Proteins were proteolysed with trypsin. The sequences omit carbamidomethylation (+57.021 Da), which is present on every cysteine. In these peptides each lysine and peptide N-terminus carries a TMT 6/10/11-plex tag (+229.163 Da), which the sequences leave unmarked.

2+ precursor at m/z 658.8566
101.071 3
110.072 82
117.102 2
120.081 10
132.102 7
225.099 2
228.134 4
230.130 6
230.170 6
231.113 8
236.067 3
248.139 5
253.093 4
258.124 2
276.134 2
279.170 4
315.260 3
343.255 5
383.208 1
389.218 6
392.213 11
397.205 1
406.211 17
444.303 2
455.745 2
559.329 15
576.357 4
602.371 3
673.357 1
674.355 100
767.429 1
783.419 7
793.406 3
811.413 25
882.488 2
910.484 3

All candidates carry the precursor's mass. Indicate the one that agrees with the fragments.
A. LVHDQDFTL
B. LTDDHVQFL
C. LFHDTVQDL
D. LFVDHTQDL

B, which is LTDDHVQFL. Matched fragment ions of the b and y series: 2 for A, 10 for B, 2 for C and 2 for D.

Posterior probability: 0.99
Peaks accounted for: {"101.071": "imm Q", "110.072": "imm H", "120.081": "imm F", "132.102": "y1+", "225.099": "DH-CO internal", "228.134": "VQ internal", "230.170": "tag ion", "248.139": "QF-CO internal", "253.093": "DH internal", "276.134": "QF internal", "279.170": "y2+", "315.260": "a1+", "343.255": "b1+", "389.218": "y3-H2O+", "397.205": "b5-H2O++", "406.211": "b5++", "444.303": "b2+", "455.745": "b6++", "559.329": "b3+", "674.355": "b4+", "783.419": "a5+", "793.406": "b5-H2O+", "811.413": "b5+", "882.488": "a6+", "910.484": "b6+"}